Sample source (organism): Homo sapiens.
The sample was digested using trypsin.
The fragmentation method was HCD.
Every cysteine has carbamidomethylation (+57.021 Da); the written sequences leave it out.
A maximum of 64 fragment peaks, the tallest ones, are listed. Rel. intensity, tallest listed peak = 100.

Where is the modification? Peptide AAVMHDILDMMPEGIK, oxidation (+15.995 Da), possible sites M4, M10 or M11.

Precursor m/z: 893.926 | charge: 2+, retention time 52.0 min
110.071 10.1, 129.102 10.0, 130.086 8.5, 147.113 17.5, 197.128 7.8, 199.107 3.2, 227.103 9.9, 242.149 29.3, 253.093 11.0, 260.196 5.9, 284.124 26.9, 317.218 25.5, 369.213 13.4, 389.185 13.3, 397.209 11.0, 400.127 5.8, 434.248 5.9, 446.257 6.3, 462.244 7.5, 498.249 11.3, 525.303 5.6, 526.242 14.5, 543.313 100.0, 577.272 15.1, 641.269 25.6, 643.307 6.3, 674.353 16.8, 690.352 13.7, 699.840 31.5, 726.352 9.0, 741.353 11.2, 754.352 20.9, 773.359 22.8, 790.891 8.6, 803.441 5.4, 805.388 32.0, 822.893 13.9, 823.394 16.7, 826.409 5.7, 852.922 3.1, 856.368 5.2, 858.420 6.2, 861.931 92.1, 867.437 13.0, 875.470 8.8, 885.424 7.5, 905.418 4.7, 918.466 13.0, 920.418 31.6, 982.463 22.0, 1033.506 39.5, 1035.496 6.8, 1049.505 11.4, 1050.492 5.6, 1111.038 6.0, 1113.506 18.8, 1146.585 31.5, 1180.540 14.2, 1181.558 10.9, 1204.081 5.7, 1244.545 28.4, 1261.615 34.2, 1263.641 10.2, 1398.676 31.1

M4 fits y7 at 805.388, y9 at 1033.506 and y11 at 1261.615; the alternative, M10, fails to. Supporting ion data: y7 at 805.388, y9 at 1033.506 and y11 at 1261.615. Fit: M4, not M11. The site turns out to be M4: AAVM[Oxidation]HDILDMMPEGIK.

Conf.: secure
Assigned peaks:
147.11	y1
260.20	y2
317.22	y3
446.26	y4
543.31	y5
674.35	y6
805.39	y7
920.42	y8
1033.51	y9
1146.59	y10
1261.62	y11
1398.68	y12
699.84	y12^2
773.36	y13^2
822.89	y14^2
242.15	b3
389.19	b4
526.24	b5
641.27	b6
754.35	b7
867.44	b8
982.46	b9
1113.51	b10
1244.55	b11
129.10	y1-18
130.09	y1-17
525.30	y5-18
741.35	y13-64^2
790.89	y14-64^2
462.24	b5-64
577.27	b6-64
690.35	b7-64
803.44	b8-64
918.47	b9-64
1049.51	b10-64
1180.54	b11-64
498.25	a5
861.93	precursor-64^2
199.11	PE-28 internal
227.10	PE internal
253.09	HD internal
284.12	PEG internal
397.21	PEGI internal
400.13	M[Oxidation]HD internal
110.07	imm. H
823.39	y14^2 isotope